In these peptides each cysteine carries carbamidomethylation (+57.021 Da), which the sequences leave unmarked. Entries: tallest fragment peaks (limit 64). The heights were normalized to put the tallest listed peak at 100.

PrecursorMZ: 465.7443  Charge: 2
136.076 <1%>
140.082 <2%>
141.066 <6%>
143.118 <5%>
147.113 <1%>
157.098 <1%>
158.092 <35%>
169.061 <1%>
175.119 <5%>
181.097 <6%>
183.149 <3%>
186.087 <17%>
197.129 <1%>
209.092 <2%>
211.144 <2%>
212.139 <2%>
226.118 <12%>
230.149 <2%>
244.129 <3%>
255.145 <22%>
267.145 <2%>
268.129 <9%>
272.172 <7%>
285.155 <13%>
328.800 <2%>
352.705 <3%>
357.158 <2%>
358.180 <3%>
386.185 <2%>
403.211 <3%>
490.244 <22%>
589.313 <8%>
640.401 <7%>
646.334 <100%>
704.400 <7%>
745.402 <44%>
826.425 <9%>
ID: NAVGVSMPR (high)
Modifications: none
Calculated mass: 929.4753 Da
Backbone bonds with an ion: 7 of 8
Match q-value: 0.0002
Protein match: Titin (Ttn, A2ASS6)
Measured neutral mass: 929.474 Da
Order taken from the database: N1-A2
Fragment matches: int(VG) 157.10, a(2) 158.09, b(2)-NH3 169.06, y(1) 175.12, b(2) 186.09, int(GVS-H2O) 226.12, int(GVS) 244.13, y(2)-NH3 255.15, b(3)-H2O 267.15, b(3)-NH3 268.13, y(2) 272.17, b(3) 285.16, y(3)-NH3 386.19, y(3) 403.21, y(4) 490.24, y(5) 589.31, y(6) 646.33, y(7) 745.40

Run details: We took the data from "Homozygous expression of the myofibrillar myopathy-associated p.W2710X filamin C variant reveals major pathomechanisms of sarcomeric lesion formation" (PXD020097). Organism: Mus musculus. Sample conditions: material: soleus muscle fiber sarcoplasm, laser-microdissected; extract: tryptic digest. The sample was digested using trypsin. Acquired on Q Exactive.